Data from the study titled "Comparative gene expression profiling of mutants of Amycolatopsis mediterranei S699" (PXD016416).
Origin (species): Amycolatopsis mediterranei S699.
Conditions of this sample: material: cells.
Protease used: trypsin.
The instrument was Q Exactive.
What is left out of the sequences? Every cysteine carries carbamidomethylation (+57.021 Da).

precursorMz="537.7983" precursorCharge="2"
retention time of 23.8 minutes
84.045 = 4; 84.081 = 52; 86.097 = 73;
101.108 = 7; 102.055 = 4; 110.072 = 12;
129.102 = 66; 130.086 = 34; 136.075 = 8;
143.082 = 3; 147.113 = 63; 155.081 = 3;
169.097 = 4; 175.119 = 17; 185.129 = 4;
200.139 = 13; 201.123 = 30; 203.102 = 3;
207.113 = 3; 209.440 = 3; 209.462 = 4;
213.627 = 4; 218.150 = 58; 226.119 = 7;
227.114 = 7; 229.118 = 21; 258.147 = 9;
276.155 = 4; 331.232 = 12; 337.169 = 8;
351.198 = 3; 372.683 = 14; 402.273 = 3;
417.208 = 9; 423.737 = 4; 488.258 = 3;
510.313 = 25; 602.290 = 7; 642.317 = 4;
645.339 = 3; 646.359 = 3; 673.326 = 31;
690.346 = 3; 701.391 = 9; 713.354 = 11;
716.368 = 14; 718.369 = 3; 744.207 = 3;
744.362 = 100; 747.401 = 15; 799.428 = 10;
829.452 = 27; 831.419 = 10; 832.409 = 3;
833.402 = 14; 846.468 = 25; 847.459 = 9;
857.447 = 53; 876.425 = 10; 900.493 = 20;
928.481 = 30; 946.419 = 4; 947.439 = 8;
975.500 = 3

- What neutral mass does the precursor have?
  In daltons, 1073.582, from (m/z − 1.00728) × 2.

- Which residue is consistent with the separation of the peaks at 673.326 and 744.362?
  Gap 71.036: alanine (A), residue mass 71.037.

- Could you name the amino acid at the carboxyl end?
  Residue: lysine (K).

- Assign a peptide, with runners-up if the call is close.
  SRAESAAALAK, 99%

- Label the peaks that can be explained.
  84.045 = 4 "imm. E-H2O"; 84.081 = 52 "imm. K-NH3"; 86.097 = 73 "imm. L/I";
101.108 = 7 "imm. K"; 102.055 = 4 "imm. E"; 110.072 = 12 "?";
129.102 = 66 "y1-H2O"; 130.086 = 34 "y1-NH3"; 136.075 = 8 "?";
143.082 = 3 "int(AA)"; 147.113 = 63 "y1"; 155.081 = 3 "?";
169.097 = 4 "?"; 175.119 = 17 "?"; 185.129 = 4 "int(AL)";
200.139 = 13 "y2-H2O"; 201.123 = 30 "y2-NH3"; 203.102 = 3 "?";
207.113 = 3 "?"; 209.440 = 3 "?"; 209.462 = 4 "?";
213.627 = 4 "?"; 218.150 = 58 "y2"; 226.119 = 7 "?";
227.114 = 7 "b2-NH3"; 229.118 = 21 "?"; 258.147 = 9 "?";
276.155 = 4 "?"; 331.232 = 12 "y3"; 337.169 = 8 "b7++";
351.198 = 3 "?"; 372.683 = 14 "b8++"; 402.273 = 3 "y4";
417.208 = 9 "?"; 423.737 = 4 "?"; 488.258 = 3 "?";
510.313 = 25 "?"; 602.290 = 7 "b6"; 642.317 = 4 "?";
645.339 = 3 "?"; 646.359 = 3 "?"; 673.326 = 31 "b7";
690.346 = 3 "?"; 701.391 = 9 "?"; 713.354 = 11 "?";
716.368 = 14 "a8"; 718.369 = 3 "?"; 744.207 = 3 "?";
744.362 = 100 "b8"; 747.401 = 15 "?"; 799.428 = 10 "?";
829.452 = 27 "a9"; 831.419 = 10 "?"; 832.409 = 3 "?";
833.402 = 14 "?"; 846.468 = 25 "?"; 847.459 = 9 "?";
857.447 = 53 "b9"; 876.425 = 10 "?"; 900.493 = 20 "a10";
928.481 = 30 "b10"; 946.419 = 4 "?"; 947.439 = 8 "?";
975.500 = 3 "?"

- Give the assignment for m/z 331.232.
  The signal at m/z 331.232 corresponds to y3, namely the last 3 residues (LAK), charge 1+.

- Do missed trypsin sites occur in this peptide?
  It contains 1, located after R2.